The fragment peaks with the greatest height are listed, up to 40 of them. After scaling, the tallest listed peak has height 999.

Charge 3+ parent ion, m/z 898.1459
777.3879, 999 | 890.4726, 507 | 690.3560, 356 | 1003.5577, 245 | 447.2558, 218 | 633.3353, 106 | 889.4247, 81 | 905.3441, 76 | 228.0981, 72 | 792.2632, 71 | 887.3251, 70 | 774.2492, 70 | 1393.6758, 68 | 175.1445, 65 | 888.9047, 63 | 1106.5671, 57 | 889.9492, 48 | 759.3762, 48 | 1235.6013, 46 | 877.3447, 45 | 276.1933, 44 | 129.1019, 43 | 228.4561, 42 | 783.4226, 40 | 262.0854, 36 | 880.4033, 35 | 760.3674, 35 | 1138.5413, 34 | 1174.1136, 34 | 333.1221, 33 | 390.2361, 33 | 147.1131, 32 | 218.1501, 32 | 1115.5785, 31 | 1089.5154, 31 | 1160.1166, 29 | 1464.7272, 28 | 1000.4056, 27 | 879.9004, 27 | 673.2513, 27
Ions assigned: y(1) = 147.1131; y(2) = 218.1501; b(20)++ = 1174.1136; y(1)-H2O = 129.1019; b(19)-H2O++ = 1115.5785
Shortlist:
#1 AVVHMDERREEQIVQLLNSVQAK (confidence 60%)

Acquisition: The sample is from Homo sapiens. Nuclear extracts (5 mg) immunoprecipitated with mNeonGreen-Trap magnetic agarose beads, on-bead trypsin/LysC digestion, C18 StageTip desalting; label-free nanoLC-MS/MS on Orbitrap Exploris 480. Sample conditions: strain: HEK-293T; material: nuclear extract; extract: mNeonGreen-Trap immunoprecipitation. Protease used: trypsin. Fragment spectra were generated by HCD and measured on Orbitrap Exploris 480.